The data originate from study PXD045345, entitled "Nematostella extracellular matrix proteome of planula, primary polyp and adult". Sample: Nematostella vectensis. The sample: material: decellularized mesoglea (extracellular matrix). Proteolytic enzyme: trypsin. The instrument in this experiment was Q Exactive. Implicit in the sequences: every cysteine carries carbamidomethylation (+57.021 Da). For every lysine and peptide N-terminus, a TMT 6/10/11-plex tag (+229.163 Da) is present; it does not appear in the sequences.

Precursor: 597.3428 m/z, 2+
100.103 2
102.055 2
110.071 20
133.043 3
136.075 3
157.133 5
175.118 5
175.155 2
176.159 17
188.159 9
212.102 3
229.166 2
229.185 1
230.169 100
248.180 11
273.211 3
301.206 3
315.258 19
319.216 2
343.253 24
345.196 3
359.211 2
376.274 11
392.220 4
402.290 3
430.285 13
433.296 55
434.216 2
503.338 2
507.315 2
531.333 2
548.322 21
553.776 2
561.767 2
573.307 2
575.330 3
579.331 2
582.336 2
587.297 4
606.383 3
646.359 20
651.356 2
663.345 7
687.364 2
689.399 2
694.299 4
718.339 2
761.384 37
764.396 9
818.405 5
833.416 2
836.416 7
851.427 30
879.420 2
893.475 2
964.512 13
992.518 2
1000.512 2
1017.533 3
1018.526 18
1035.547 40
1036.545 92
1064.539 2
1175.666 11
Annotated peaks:
230.169	tag ion
433.296	y2
761.384	b5
851.427	y6
343.253	b1
548.322	y3
646.359	b4
315.258	a1
430.285	b2
376.274	y1
764.396	y5
663.345	y4
818.405	b6
402.290	a2
503.338	a3
531.333	b3
833.416	y6-18
Possible identities:
#1 LSTDDGK (prob. 99%)
PTMs: only the fixed ones; Calculated monoisotopic mass: 1192.6705 Da; Mass error: +0.4 ppm; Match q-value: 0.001; Source protein: NIDO domain-containing protein (NEMVEDRAFT_v1g86213, A7RMB3); Protein's organism: Nematostella vectensis; Stretches of unproven order: none